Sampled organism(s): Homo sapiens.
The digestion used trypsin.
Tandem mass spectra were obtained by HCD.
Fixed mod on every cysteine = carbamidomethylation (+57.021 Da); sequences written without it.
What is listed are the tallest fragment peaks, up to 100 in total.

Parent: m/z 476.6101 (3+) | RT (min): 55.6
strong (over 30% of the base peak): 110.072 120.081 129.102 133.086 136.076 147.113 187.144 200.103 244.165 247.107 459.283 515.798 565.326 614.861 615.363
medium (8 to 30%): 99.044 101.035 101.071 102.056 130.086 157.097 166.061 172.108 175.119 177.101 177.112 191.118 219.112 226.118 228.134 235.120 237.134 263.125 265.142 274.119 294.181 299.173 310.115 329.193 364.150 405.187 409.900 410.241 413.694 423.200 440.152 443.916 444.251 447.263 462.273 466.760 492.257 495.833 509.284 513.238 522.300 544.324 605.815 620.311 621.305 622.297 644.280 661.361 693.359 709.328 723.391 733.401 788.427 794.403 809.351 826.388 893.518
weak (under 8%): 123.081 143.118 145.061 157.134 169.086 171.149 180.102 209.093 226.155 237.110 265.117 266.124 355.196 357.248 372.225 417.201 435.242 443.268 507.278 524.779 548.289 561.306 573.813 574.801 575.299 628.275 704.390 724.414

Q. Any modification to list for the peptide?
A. Modified: yes (carbamylation on the N-terminus).

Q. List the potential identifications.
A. [Carbamyl]-GVVVHGLTLHQPK (very high, 99%)

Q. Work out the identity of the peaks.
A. 147.113 -> y1 +K | 244.165 -> y2 +P | 372.225 -> y3 +Q | 509.284 -> y4 +H | 893.518 -> y8 | 447.263 -> y8++ | 515.798 -> y9++ +H | 565.326 -> y10++ +V | 614.861 -> y11++ +V | 443.268 -> y12+++ +V | 101.035 -> b1 +[Carbamyl]-G | 200.103 -> b2 +V | 299.173 -> b3 +V | 129.102 -> y1-H2O | 130.086 -> y1-NH3 | 226.155 -> y2-H2O | 355.196 -> y3-NH3 | 492.257 -> y4-NH3 | 410.241 -> y7-NH3++ | 507.278 -> y9-NH3++ | 172.108 -> a2 | 101.071 -> immonium Q | 110.072 -> immonium H | 615.363 -> y11++ M+1